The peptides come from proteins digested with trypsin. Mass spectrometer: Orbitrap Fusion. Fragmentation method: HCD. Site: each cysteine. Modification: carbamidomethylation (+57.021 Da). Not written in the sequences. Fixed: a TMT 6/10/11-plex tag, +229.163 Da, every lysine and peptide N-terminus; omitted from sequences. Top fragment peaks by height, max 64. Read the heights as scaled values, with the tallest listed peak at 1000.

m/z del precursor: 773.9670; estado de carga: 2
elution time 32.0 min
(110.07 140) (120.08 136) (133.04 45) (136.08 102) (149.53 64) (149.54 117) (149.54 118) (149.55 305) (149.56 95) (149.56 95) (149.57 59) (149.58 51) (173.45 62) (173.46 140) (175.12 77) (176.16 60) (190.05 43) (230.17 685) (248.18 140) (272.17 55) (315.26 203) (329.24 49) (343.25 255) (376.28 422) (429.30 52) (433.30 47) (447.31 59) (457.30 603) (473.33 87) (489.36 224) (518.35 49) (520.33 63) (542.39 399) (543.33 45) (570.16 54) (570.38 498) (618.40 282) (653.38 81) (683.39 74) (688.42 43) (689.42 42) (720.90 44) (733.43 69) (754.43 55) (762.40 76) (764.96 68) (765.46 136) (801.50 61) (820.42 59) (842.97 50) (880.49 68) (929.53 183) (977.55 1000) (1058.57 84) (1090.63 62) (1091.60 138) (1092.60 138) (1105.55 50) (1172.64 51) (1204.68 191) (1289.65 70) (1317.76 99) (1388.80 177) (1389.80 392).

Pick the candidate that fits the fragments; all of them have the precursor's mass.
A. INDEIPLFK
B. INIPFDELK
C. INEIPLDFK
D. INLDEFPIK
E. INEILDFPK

Selected: B, INIPFDELK. The b and y ions that match come to 5 for A, 13 for B, 5 for C, 9 for D and 6 for E.

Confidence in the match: 99%
Fragment matches: 120.08 -> imm F | 230.17 -> tag ion | 315.26 -> a1 | 343.25 -> b1 | 376.28 -> y1 | 429.30 -> a2 | 457.30 -> b2 | 489.36 -> y2 | 542.39 -> a3 | 570.38 -> b3 | 618.40 -> y3 | 733.43 -> y4 | 764.96 -> precursor-H2O++ | 765.46 -> precursor-NH3++ | 880.49 -> y5 | 929.53 -> b6 | 977.55 -> y6 | 1058.57 -> b7 | 1090.63 -> y7 | 1204.68 -> y8